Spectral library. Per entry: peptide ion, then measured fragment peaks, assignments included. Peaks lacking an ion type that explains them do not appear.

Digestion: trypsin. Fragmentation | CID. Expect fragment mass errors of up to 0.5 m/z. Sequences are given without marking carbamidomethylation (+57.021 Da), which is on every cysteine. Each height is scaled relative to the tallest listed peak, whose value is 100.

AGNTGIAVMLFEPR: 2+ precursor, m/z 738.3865
729.1 = 100 parent-H2O++
703.2 = 48 y13++
684.5 = 44 b8
962.5 = 34 y8
928.4 = 31 b10
1075.6 = 29 y9 or b11
548.2 = 29 y4
963.5 = 26 y8 isotope
661.4 = 25 y5
911.5 = 23 b10-NH3
792.5 = 21 y6
1058.5 = 20 b11-NH3
1204.6 = 19 b12
Reliability: 99%

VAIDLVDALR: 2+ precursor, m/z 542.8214
686.4 = 100 y6
533.9 = 94 parent-H2O++
801.4 = 92 y7
573.3 = 85 y5
474.2 = 74 y4
914.5 = 68 y8
457.8 = 59 y8++
399.2 = 54 b4
611.4 = 45 b6
915.5 = 44 y8 isotope
512.1 = 37 b5
802.3 = 30 y7 isotope
171.1 = 20 b2
359.2 = 20 y3
687.3 = 19 y6 isotope
910.6 = 19 b9
726.4 = 16 b7
288.2 = 16 y2
574.2 = 16 y5 isotope
475.0 = 15 y4 isotope
381.3 = 14 b4-H2O
985.4 = 13 y9
400.2 = 13 b4 isotope
612.3 = 12 b6 isotope
797.3 = 10 b8
175.0 = 10 y1
Reliability: 99%

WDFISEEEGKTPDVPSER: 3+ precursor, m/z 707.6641
910.5 = 100 y16++
780.4 = 73 y14++
799.3 = 53 y7
837.1 = 48 y15++
672.0 = 45 y12++
488.2 = 26 y4
587.3 = 26 y5
800.3 = 15 y7 isotope
449.2 = 14 b3
Reliability: 99%

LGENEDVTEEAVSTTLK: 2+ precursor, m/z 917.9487
1078.5 = 100 y10
1292.7 = 64 y12
1079.5 = 50 y10 isotope
549.3 = 37 y5
757.4 = 31 b7
648.5 = 30 y6
977.4 = 26 y9
848.5 = 24 y8
641.2 = 24 b6-NH3
1177.7 = 22 y11
719.4 = 21 y7
739.4 = 19 b7-H2O
1286.5 = 19 b12
1098.4 = 17 b10-H2O
1287.5 = 17 b12 isotope
1421.6 = 16 y13
1187.5 = 16 b11
649.5 = 15 y6 isotope
978.5 = 15 y9 isotope
Reliability: 99%